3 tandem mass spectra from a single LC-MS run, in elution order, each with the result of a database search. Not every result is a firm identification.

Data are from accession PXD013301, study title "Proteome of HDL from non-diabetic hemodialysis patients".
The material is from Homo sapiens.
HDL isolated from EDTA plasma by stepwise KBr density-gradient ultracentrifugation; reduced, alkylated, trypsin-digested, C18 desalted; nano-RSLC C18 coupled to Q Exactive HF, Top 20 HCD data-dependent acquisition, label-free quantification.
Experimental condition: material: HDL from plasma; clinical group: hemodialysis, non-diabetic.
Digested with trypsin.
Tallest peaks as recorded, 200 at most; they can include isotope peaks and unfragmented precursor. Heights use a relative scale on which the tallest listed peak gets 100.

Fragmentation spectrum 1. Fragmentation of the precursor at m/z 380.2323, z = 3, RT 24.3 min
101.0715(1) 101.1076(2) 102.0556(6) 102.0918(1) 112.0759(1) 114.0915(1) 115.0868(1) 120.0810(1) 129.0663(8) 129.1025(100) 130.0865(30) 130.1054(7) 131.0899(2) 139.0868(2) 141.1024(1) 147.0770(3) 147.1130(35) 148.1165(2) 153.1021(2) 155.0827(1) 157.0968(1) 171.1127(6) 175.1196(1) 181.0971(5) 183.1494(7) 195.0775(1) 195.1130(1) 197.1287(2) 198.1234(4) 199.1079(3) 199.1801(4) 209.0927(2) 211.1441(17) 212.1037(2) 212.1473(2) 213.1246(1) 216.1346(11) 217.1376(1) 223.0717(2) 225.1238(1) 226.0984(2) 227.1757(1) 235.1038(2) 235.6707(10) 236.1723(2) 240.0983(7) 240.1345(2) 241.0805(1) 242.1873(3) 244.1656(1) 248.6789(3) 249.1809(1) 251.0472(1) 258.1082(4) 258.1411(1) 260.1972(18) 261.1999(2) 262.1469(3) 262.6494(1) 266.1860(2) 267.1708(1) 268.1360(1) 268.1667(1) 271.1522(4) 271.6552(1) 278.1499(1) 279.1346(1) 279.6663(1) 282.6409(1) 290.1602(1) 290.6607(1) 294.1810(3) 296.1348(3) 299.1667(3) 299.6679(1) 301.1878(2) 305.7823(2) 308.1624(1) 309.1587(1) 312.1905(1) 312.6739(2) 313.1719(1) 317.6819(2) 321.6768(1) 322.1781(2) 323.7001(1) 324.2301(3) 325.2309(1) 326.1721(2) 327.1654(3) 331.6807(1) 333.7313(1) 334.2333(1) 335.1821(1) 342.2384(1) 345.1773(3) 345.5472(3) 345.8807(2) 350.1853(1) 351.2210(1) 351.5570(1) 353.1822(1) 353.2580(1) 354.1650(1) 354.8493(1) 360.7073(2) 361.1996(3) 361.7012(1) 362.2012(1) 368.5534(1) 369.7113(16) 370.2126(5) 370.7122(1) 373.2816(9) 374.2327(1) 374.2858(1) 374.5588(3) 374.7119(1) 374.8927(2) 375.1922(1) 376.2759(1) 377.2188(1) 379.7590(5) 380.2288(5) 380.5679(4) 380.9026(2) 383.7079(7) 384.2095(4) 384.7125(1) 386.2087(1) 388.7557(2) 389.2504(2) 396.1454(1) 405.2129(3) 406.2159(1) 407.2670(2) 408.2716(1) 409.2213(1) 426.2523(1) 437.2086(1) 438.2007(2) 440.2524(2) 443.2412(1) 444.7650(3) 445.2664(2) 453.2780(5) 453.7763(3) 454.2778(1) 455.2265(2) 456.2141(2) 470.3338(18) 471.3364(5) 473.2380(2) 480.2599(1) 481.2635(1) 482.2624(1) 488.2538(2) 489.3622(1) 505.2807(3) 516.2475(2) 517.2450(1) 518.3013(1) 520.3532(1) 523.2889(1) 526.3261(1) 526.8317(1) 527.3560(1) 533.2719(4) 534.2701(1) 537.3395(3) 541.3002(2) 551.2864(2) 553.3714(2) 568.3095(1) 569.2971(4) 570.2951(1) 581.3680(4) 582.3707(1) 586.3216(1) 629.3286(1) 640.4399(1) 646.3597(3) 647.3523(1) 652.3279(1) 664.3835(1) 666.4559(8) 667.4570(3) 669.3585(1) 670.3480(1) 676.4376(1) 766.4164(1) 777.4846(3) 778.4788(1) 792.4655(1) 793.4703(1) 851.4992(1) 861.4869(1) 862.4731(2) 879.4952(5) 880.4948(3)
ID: SKEQLT(-h2o)PLIK - 90%
Precursor mass error: -0.6 ppm; Backbone bonds with an ion: 9 of 9; Organism: Homo sapiens
Fragment matches: y1-H2O = 129.1025, y1 = 147.1130, y1-NH3 = 130.0865, y4 = 470.3338, y2 = 260.1972, PL internal = 211.1441, b2 = 216.1346, y4^2 = 235.6707, y3 = 373.2816, y6 = 666.4559, EQ-H2O internal = 240.0983, PL-CO internal = 183.1494, y1-H2O 13C = 130.1054, b7^2 = 383.7079, immonium E = 102.0556, T(-h2o)P internal = 181.0971, b8 = 879.4952, y8-H2O^2 = 453.2780, y4 13C = 471.3364, EQ internal = 258.1082, b5-NH3 = 569.2971, b2-H2O = 198.1234, b7^2 13C = 384.2095, LI-CO internal = 199.1801, b3 = 345.1773, prec-NH3^3 = 374.5588, PLI internal = 324.2301, b8 13C = 880.4948, b3-H2O = 327.1654, y6 13C = 667.4570, b2-NH3 = 199.1079, y2-H2O = 242.1873, y8-H2O^2 13C = 453.7763, LT(-h2o)P internal = 294.1810, y7-NH3 = 777.4846, prec-NH3^3 13C = 374.8927, y7-NH3^2 = 389.2504, y2 13C = 261.1999, y1-NH3 13C = 131.0899, b4-NH3 = 456.2141, y4^2 13C = 236.1723, PL internal 13C = 212.1473, y1 13C = 148.1165, b4-H2O = 455.2265, y5 = 553.3714, LT(-h2o) internal = 197.1287, T(-h2o)P-CO internal = 153.1021, b4 = 473.2380, b8^2 = 440.2524, b8-NH3 = 862.4731, immonium K = 101.1076, LT(-h2o)PL internal = 407.2670, y7-H2O^2 = 388.7557, y3 13C = 374.2858, b5 = 586.3216, immonium Q = 101.0715, LI internal = 227.1757, b7 = 766.4164, y9^2 = 526.3261, y8-H2O^2 13C2 = 454.2778, y6^2 = 333.7313, b5-H2O = 568.3095, a8 = 851.4992, y9^3 = 351.2210, b8-H2O = 861.4869, b6-NH3 = 652.3279, b7^2 13C2 = 384.7125, prec-H2O^3 = 374.2327, b7-NH3^2 = 375.1922, b6 = 669.3585, y6^2 13C = 334.2333, PLI internal 13C = 325.2309, y9^3 13C = 351.5570, y9^2 13C = 526.8317, b5-NH3 13C = 570.2951, b2 13C = 217.1376, b6^2 = 335.1821, LT(-h2o)PL internal 13C = 408.2716

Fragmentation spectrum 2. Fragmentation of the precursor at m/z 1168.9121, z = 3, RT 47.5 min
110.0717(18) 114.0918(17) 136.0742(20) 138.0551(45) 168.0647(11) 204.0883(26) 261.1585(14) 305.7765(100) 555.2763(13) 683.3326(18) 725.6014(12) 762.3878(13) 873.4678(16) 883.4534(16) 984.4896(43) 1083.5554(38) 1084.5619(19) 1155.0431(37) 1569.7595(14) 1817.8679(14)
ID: FLFPRPDQQHSVAYTFEEDIVTTVQASYSK with an M+1 precursor - 90%
Backbone bonds with an ion: 10 of 29; Organism: Homo sapiens
Fragment matches: y9 = 984.4896, y10 = 1083.5554, immonium Y = 136.0742, y10 13C = 1084.5619, immonium H = 110.0717, y6 = 683.3326, b7 = 873.4678, y8 = 883.4534, y16 = 1817.8679, y14 = 1569.7595, b2 = 261.1585, b13^2 = 762.3878, y5 = 555.2763

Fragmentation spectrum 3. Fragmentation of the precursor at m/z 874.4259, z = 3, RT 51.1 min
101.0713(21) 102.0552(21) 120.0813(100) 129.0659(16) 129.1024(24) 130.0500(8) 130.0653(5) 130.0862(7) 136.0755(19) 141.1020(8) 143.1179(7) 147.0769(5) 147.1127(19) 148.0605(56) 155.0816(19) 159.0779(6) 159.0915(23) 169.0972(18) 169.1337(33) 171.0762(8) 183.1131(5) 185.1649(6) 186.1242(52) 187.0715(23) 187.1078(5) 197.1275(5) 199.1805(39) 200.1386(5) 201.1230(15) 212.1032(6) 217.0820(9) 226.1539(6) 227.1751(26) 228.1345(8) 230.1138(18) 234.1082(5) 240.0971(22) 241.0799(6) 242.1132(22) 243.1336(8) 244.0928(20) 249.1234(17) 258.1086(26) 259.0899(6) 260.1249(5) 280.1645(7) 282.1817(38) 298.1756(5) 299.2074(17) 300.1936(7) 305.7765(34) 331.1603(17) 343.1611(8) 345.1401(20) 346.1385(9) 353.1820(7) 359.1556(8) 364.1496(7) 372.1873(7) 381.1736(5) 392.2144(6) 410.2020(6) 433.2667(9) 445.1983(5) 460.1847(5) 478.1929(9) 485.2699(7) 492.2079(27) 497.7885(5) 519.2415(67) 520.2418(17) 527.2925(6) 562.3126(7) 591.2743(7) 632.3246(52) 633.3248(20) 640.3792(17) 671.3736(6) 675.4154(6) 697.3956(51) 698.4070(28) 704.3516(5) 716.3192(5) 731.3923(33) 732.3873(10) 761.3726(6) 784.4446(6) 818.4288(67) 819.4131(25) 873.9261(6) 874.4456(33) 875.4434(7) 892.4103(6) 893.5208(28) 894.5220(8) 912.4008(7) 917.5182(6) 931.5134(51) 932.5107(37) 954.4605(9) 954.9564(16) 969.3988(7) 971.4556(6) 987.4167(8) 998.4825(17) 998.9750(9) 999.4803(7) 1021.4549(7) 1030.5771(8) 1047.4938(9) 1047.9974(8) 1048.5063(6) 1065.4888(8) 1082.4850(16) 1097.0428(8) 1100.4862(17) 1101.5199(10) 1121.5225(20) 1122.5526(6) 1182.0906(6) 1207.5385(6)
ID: STAAM(ox)STYTGIFTDQVLSVLK(cam)GEE - 60%; else STAAM(ox)STYTGIFTDQVLSVLKGE(cam)E - 10%
The doubt is over which residue is modified.
Fragment matches under the best match: immonium F = 120.0813, y7 = 818.4288, y4 = 519.2415, y1 = 148.0605, y5 = 632.3246, y8 = 931.5134, VLS-H2O internal = 282.1817, y8 13C = 932.5107, y6 = 731.3923, FTDQ internal = 492.2079, b3-H2O = 242.1132, immonium Q = 101.0713, immonium E = 102.0552, TDQ internal = 345.1401, y5 13C = 633.3248, immonium Y = 136.0755, y4 13C = 520.2418, b11 = 1100.4862, b4 = 331.1603, b11-H2O = 1082.4850, b5 = 478.1929, FTD-H2O internal = 346.1385, y9 = 1030.5771, y1-H2O = 130.0500, DQV internal = 343.1611, b10 = 987.4167, b2-H2O = 171.0762, VLS internal = 300.1936, b10-H2O = 969.3988, FTD internal = 364.1496, LK(cam)GE internal = 485.2699, K(cam)GE internal = 372.1873, y2-H2O = 259.0899, b3 = 260.1249, b5-H2O = 460.1847